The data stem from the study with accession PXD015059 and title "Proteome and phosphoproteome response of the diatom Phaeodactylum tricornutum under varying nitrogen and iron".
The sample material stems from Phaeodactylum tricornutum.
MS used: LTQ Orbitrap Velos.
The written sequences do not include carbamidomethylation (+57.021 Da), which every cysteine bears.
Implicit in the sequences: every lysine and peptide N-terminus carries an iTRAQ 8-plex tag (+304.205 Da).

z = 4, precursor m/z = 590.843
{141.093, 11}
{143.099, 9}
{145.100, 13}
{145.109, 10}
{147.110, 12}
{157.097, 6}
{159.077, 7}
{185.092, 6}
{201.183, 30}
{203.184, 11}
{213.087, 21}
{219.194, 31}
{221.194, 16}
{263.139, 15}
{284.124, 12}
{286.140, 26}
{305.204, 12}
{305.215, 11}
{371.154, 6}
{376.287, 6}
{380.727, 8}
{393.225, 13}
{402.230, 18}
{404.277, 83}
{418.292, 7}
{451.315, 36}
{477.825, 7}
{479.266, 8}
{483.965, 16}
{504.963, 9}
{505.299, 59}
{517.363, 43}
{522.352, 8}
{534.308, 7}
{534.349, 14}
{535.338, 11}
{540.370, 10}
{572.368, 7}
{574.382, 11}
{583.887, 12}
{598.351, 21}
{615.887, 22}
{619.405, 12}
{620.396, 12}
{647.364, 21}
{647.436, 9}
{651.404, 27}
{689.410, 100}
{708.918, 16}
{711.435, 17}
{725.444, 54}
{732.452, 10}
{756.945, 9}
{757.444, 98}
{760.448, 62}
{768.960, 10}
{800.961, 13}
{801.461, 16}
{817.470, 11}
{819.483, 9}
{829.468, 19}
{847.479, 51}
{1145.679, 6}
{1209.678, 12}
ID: VIGDASPDASKLM[Oxidation]K - 99%
Cleavages seen: 13 of 13
Neutral mass: 2359.343 Da
Stretches of unproven order: none
Assigned peaks: 451.32 (y_1) | 598.35 (y_2) | 711.44 (y_3) | 572.37 (y_4(2+)) | 615.89 (y_5(2+)) | 651.40 (y_6(2+)) | 708.92 (y_7(2+)) | 757.44 (y_8(2+)) | 505.30 (y_8(3+)) | 800.96 (y_9(2+)) | 534.31 (y_9(3+)) | 404.28 (b_1) | 517.36 (b_2) | 574.38 (b_3) | 689.41 (b_4) | 760.45 (b_5) | 847.48 (b_6) | 534.35 (y_2-CH4SO) | 647.44 (y_3-CH4SO) | 540.37 (y_4-CH4SO(2+)) | 583.89 (y_5-CH4SO(2+)) | 619.41 (y_6-CH4SO(2+)) | 725.44 (y_8-CH4SO(2+)) | 768.96 (y_9-CH4SO(2+)) | 829.47 (b_6-H2O) | 376.29 (a_1) | 732.45 (a_5) | 819.48 (a_6) | 157.10 (internal SP-CO) | 159.08 (internal AS) | 185.09 (internal SP) | 213.09 (internal PD) | 284.12 (internal PDA) | 286.14 (internal IGD) | 371.15 (internal DASP) | 305.22 (cleaved tag) | 801.46 (y_9(2+)+i)